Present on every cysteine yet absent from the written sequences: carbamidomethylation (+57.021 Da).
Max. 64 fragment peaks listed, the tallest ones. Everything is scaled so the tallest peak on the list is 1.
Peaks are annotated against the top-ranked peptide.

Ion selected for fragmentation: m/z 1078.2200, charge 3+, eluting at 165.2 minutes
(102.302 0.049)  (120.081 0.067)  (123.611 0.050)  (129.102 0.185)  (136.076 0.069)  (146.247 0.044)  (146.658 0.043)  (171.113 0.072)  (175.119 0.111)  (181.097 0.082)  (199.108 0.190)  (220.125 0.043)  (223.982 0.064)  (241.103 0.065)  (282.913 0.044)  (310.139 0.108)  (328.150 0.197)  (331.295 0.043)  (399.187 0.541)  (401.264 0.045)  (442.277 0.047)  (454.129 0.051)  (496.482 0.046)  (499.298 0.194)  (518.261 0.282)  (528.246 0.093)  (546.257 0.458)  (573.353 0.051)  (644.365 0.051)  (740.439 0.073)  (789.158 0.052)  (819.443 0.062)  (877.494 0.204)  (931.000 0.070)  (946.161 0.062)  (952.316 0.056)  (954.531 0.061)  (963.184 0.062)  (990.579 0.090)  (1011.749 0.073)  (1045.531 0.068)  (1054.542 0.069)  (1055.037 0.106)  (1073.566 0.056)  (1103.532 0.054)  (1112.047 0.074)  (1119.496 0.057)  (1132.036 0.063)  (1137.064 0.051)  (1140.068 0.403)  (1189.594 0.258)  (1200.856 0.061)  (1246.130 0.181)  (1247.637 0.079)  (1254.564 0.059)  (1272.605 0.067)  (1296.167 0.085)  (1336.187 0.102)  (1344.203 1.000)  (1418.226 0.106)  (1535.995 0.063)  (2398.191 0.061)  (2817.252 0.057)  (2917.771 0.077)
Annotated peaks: 120.081 = imm F, 171.113 = a2, 175.119 = y1, 181.097 = b2-H2O, 199.108 = b2, 310.139 = b3-H2O, 328.150 = b3, 399.187 = b4, 442.277 = y4, 499.298 = y5, 518.261 = a5, 528.246 = b5-H2O, 546.257 = b5, 740.439 = y7, 877.494 = y8, 931.000 = y18²⁺, 954.531 = b9, 990.579 = y9, 1045.531 = y20-NH3²⁺, 1140.068 = y22²⁺, 1189.594 = y23²⁺, 1246.130 = y24²⁺, 1344.203 = y26²⁺
Peptide call: PTEAFPVLVGDMDNSGSLNAQVIHQLGPGLR [high]
Modified residues: none | Calculated monoisotopic mass: 3231.6346 Da | Mass error: +1.1 ppm | Share of listed intensity explained: 65% | Bonds covered: 14 of 30 | From protein: Mitochondrial import receptor subunit TOM40 homolog (TOMM40, O96008) | Location: 143-173 | Species: Homo sapiens | Order not fixed by the main ion series: P1-T2, P6-V7, G10-D13, N14-V22, Q25-L26, P28-L30

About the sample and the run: This sample is of Homo sapiens origin. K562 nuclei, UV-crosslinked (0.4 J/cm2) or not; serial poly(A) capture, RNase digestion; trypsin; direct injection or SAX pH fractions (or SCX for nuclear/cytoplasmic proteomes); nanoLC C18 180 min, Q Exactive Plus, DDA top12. Sample conditions: strain: K562; material: nuclear fraction; extract: total protein; method: nanoLC-MS/MS Q Exactive Plus, data-dependent. Fragmentation = HCD.